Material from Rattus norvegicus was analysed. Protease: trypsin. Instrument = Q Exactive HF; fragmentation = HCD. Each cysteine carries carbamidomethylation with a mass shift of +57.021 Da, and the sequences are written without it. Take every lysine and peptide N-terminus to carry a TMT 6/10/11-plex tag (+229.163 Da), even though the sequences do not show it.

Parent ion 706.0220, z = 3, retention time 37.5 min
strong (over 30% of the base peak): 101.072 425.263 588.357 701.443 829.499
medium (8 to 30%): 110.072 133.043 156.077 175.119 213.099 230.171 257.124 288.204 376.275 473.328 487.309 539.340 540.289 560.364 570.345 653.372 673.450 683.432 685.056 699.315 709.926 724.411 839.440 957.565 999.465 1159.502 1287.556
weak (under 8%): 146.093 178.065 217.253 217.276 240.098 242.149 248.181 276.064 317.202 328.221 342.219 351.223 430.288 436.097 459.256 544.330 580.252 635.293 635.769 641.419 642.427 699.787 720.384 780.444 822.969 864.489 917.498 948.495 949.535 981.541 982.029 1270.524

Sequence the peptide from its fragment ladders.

Neutral mass 2115.044 Da (precursor m/z 706.0220, 3+).

With water plus a proton (19.018) as the starting point, the y ladder from the C-terminus reads:
y1 175.119: +156.101 = R
y2 288.204: +113.085 = L/I
y3 425.263: +137.059 = H
y4 540.289: +115.026 = D
y5 653.372: +113.083 = L/I
y6 724.411: +71.039 = A
y7 839.440: +115.029 = D
y8 999.465: +160.025 = C(+57.02)
y9 1159.502: +160.037 = C(+57.02)
y10 1287.556: +128.054 = Q
MH+ exceeds the last y ion by 828.50, corresponding to a stretch that the mass alone does not identify

b-ion ladder, read starting at the N-terminus, from a single proton (1.007):
b1 317.202: +316.195 = S with the terminal +229.16
b2 430.288: +113.086 = L/I
b3 487.309: +57.021 = G
b4 588.357: +101.048 = T
b5 701.443: +113.086 = L/I
b6 829.499: +128.056 = Q
b7 957.565: +128.066 = Q

SLGTIQQCCDAIDHLR, calculated mass 2115.040 Da, is the peptide that was matched. Caveat: nothing in these steps tells L from I.

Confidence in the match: confident, 99%
What each peak is: 175.12 [y1]; 288.20 [y2]; 425.26 [y3]; 540.29 [y4]; 653.37 [y5]; 724.41 [y6]; 839.44 [y7]; 999.47 [y8]; 1159.50 [y9]; 580.25 [y9^2]; 1287.56 [y10]; 317.20 [b1]; 430.29 [b2]; 487.31 [b3]; 588.36 [b4]; 701.44 [b5]; 829.50 [b6]; 957.57 [b7]; 1270.52 [y10-17]; 635.77 [y10-17^2]; 699.32 [y11-18^2]; 570.35 [b4-18]; 683.43 [b5-18]; 560.36 [a4]; 673.45 [a5]; 242.15 [internal IQ]; 257.12 [internal QQ]; 276.06 [internal CD]; 436.10 [internal CCD]; 101.07 [immonium Q]; 110.07 [immonium H]; 133.04 [immonium C(cam)]; 230.17 [whole tag]